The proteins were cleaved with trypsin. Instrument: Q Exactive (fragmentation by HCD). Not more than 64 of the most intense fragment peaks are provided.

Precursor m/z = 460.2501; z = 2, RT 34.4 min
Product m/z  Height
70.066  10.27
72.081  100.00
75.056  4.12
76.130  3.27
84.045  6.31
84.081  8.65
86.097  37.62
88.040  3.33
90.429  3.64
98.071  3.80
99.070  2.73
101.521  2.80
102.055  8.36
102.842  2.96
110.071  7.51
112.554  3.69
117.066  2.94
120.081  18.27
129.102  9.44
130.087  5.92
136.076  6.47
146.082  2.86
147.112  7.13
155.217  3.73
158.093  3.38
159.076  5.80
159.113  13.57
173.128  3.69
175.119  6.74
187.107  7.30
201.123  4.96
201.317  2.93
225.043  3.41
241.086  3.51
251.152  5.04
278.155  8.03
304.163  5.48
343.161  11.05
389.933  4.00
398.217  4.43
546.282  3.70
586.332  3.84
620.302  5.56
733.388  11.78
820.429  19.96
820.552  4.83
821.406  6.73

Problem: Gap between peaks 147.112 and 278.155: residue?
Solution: A gap of 131.043 fits methionine (M), residue mass 131.040.

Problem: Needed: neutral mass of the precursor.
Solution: In daltons, 918.486, from (m/z − 1.00728) × 2.

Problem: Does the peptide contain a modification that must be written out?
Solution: No, there is none to report.

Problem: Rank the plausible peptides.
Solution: VSLNDLMK
Match confidence: probable

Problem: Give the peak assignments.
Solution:
147.11  y1
278.16  y2
620.30  y5
733.39  y6
820.43  y7
187.11  b2
129.10  y1-H2O
130.09  y1-NH3
159.11  a2
173.13  int. SL-CO
201.12  int. SL
343.16  int. LND
72.08  Imm-V
84.08  Imm-K-NH3
86.10  Imm-L/I
88.04  Imm-D

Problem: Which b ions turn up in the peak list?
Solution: b2.

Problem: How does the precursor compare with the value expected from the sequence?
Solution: Theoretical m/z 460.2495; mass error +1.3 ppm.

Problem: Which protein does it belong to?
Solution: Poly(Hydroxyalkanoate) granule-associated protein (HMP0721_1877, E6MIP2, Pseudoramibacter alactolyticus), residues 79 to 86.

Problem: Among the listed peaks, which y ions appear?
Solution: y1, y2, y5, y6 and y7.